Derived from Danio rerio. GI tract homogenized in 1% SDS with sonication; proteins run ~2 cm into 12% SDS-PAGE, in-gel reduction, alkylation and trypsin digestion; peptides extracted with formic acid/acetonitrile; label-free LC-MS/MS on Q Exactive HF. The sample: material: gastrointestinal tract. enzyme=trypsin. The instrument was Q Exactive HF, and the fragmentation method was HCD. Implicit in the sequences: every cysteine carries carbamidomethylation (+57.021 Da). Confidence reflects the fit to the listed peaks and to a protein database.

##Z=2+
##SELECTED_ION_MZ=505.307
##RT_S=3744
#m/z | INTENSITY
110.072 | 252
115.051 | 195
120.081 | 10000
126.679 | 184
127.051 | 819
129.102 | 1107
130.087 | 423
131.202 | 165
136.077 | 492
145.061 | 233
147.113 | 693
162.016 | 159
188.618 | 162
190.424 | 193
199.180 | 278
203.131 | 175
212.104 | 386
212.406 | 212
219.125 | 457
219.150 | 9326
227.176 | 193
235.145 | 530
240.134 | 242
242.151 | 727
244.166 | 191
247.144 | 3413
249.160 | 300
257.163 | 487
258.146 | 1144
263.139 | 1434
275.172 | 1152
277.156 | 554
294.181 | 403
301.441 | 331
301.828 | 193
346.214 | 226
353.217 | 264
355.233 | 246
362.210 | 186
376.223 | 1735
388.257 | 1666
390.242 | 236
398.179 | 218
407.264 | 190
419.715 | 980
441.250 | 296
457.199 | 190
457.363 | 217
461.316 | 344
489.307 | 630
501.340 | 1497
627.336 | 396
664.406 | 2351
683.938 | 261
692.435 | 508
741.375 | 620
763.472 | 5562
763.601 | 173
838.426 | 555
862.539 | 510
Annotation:
| m/z | ion |
|---|---|
| 120.081 | F immonium |
| 129.102 | y1-H2O |
| 130.087 | y1-NH3 |
| 136.077 | Y immonium |
| 147.113 | y1 |
| 199.180 | internal LL-CO |
| 219.150 | a2 |
| 227.176 | internal LL |
| 235.145 | internal VY-CO |
| 242.151 | internal LQ |
| 247.144 | b2 |
| 249.160 | internal YL-CO |
| 257.163 | y2-H2O |
| 258.146 | y2-NH3 |
| 263.139 | internal VY |
| 275.172 | y2 |
| 277.156 | internal YL |
| 346.214 | b3 |
| 355.233 | internal LLQ |
| 362.210 | internal VVY |
| 376.223 | internal VYL |
| 388.257 | y3 |
| 390.242 | internal YLL |
| 489.307 | internal VYLL |
| 501.340 | y4 |
| 664.406 | y5 |
| 763.472 | y6 |
| 862.539 | y7 |
Possible identities:
- FVVYLLQK (prob. 99%)
Modifications: none | Monoisotopic mass: 1008.6008 Da | Explained intensity: 82% | Protein: Lysophospholipase D GDPD1 (gdpd3b, A0A8M6Z9C9)